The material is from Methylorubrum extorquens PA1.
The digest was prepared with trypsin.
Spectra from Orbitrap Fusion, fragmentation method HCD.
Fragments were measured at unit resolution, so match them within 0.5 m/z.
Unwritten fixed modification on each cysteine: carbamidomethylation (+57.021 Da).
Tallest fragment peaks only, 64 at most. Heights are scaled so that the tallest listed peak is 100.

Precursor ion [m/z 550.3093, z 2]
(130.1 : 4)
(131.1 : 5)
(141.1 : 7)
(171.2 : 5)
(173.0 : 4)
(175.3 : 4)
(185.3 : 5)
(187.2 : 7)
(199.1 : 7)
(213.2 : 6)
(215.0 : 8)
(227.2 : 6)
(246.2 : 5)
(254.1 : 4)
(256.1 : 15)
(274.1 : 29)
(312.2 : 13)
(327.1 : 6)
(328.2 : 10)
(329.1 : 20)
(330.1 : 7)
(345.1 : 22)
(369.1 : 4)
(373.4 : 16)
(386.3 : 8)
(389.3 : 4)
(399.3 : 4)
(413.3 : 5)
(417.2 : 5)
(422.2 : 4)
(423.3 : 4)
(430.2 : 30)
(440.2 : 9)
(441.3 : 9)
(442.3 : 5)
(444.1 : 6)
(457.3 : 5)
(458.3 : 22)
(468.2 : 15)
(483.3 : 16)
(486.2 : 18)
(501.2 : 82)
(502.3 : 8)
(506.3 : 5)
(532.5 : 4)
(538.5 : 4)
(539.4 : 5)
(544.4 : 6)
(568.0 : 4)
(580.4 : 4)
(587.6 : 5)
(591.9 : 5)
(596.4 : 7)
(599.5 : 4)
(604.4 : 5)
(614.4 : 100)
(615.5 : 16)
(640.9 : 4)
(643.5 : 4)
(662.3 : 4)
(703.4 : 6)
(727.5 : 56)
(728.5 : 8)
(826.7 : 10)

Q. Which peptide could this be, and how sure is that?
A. GTDVLIATPGR (0.99)

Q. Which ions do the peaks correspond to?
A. 131.1 a2, 215.0 y2-NH3, 246.2 a3, 256.1 b3-H2O, 274.1 b3, 312.2 y3-NH3, 329.1 y3, 345.1 a4, 430.2 y4, 468.2 b5-H2O, 483.3 y5-H2O, 486.2 b5, 501.2 y5, 502.3 y5 13C, 614.4 y6, 615.5 y6 13C, 727.5 y7, 728.5 y7 13C, 826.7 y8